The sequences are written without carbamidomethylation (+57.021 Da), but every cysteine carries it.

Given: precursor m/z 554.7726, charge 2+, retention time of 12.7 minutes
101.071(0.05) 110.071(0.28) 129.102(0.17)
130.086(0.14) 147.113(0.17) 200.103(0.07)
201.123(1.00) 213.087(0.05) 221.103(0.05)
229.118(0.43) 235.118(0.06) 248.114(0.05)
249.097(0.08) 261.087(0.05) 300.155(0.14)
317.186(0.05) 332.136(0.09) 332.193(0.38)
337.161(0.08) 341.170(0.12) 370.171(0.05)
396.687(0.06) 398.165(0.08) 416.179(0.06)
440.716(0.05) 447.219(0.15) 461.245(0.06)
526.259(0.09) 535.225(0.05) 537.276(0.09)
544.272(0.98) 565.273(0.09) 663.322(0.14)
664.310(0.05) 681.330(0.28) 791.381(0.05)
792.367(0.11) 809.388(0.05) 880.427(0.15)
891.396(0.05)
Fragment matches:
| m/z | ion |
|---|---|
| 147.113 | y1 |
| 332.193 | y4 |
| 447.219 | y5 |
| 544.272 | y6 |
| 681.330 | y7 |
| 341.170 | y7++ |
| 809.388 | y8 |
| 880.427 | y9 |
| 440.716 | y9++ |
| 229.118 | b2 |
| 300.155 | b3 |
| 565.273 | b5 |
| 891.396 | b9 |
| 129.102 | y1-H2O |
| 130.086 | y1-NH3 |
| 526.259 | y6-H2O |
| 663.322 | y7-H2O |
| 664.310 | y7-NH3 |
| 791.381 | y8-H2O |
| 792.367 | y8-NH3 |
| 396.687 | y8-NH3++ |
| 201.123 | a2 |
| 537.276 | a5 |
| 200.103 | internal AQ |
| 213.087 | internal PD |
| 235.118 | internal HP |
| 337.161 | internal AQH |
| 398.165 | internal PDGGA |
| 101.071 | Imm-Q |
| 110.071 | Imm-H |
Ranking:
1) DLAQHPDGGAK (0.99)
Modified residues: none
Elemental formula: C46H73N15O17
Bonds covered: 8 of 10
Order not fixed by the main ion series: D1-L2

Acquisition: Sample details: run type: standard. Ions fragmented via HCD. Material: synthetic peptides.